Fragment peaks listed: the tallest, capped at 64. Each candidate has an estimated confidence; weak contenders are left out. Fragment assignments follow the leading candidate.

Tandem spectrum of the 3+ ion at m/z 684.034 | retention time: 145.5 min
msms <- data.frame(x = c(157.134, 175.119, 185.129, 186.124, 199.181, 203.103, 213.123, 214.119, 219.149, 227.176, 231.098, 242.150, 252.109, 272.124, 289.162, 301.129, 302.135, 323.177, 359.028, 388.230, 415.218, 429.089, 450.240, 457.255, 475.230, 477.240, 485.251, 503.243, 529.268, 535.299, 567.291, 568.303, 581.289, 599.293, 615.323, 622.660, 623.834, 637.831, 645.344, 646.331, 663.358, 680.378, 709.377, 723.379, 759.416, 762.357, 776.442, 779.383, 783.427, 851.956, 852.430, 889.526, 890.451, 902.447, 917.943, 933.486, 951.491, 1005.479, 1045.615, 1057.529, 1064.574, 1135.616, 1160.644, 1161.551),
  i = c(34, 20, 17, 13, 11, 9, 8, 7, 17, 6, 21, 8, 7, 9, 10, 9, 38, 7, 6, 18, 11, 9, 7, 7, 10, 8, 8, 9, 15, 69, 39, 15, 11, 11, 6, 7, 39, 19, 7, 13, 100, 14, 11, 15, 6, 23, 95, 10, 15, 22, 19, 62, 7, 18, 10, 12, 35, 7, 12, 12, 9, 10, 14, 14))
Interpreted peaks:
ion	m/z
y1 +R	175.119
y2 +N	289.162
y3 +V	388.230
y4 +F	535.299
y5 +Q	663.358
y6 +L	776.442
y7 +L	889.526
y9 +GV	1045.615
y10 +D	1160.644
y13^2 +NYK	783.427
y14^2 +H	851.956
y14^3	568.303
y15^2 +Y	933.486
y15^3	622.660
b2 +AL	185.129
b4 +YH	485.251
b5 +N	599.293
b6 +Y	762.357
b7 +K	890.451
b8 +D	1005.479
b8^2	503.243
b10^2 +GV	581.289
b11^2 +L	637.831
y5-NH3	646.331
y6-NH3	759.416
a2	157.134
a4	457.255
int VN-CO	186.124
int LL-CO	199.181
int VN	214.119
int LL	227.176
int LQ	242.150
int HN	252.109
int DGV	272.124
int YH	301.129
Candidate: ALYHNYKDGVLLQFVNR 99%
Modified residues: none
Chemical formula: C95H144N26O25
Calculated monoisotopic mass: 2049.0796 Da
Cleavages seen: 14 of 16
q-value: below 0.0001
Species: Drosophila melanogaster
Order taken from the database: A1-L2, G9-V10

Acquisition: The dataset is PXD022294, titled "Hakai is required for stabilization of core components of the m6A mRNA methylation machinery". The sample under study is from Drosophila melanogaster. Sample conditions: strain: S2R+; material: cells; genotype: control knockdown (lacZ dsRNA). Enzyme used for proteolysis: trypsin. Acquisition details: instrument Q Exactive Plus, fragmentation HCD.